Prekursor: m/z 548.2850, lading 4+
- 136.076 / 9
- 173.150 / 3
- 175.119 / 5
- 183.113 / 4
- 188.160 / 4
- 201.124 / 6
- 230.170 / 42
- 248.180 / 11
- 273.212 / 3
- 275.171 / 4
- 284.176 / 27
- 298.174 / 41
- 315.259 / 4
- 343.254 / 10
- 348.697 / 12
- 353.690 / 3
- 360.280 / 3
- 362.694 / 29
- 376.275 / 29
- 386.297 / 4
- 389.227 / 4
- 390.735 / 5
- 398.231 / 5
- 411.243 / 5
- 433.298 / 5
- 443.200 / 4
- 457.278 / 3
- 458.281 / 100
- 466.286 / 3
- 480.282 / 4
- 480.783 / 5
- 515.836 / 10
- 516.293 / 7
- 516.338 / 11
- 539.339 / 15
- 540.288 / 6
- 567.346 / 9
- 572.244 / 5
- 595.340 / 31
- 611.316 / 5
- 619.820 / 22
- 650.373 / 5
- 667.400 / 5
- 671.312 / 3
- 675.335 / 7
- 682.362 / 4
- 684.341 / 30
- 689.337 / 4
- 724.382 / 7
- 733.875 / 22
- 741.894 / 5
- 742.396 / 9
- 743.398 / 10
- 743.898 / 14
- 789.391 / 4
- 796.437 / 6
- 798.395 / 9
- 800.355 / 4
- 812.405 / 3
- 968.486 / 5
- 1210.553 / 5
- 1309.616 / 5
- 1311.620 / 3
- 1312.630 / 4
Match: [TMT6plex]-LDHEVEGGRGDEQYK[TMT6plex]
Chance of being right: 99%
Chemical formula: C88[13C]8H150N24[15N]2O32 | Theoretical neutral mass: 2189.1119 Da | Precursor mass error: -0.4 ppm | Cleavages seen: 11 of 14 | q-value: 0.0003 | Protein: Dedicator of cytokinesis protein 1 (DOCK1, Q14185) | Organism: Homo sapiens | Residues the ladder does not order: G7-R9, G10-D11
Labelled peaks:
imm(Y)	136.076
intact tag	230.170
b3^2	298.174
a1	315.259
b1	343.254
b4-H2O^2	353.690
b4^2	362.694
y1	376.275
b2	458.281
y2	539.339
a3	567.346
b3	595.340
y9^2	619.820
y3-NH3	650.373
y3	667.400
y10-H2O^2	675.335
y10^2	684.341
b11-NH3^2	689.337
b4	724.382
y11^2	733.875
y12-H2O^2	789.391
y4	796.437
y12^2	798.395
y6	968.486

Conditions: The origin of the sample is Homo sapiens. Sample conditions: material: lung tissue; clinical group: never-smoker lung adenocarcinoma without EGFR or ALK alteration; extract: tryptic peptides, high-pH reversed-phase fraction, global proteome; fraction: 15. Protease used: trypsin. MS instrument: Q Exactive | fragmentation: HCD.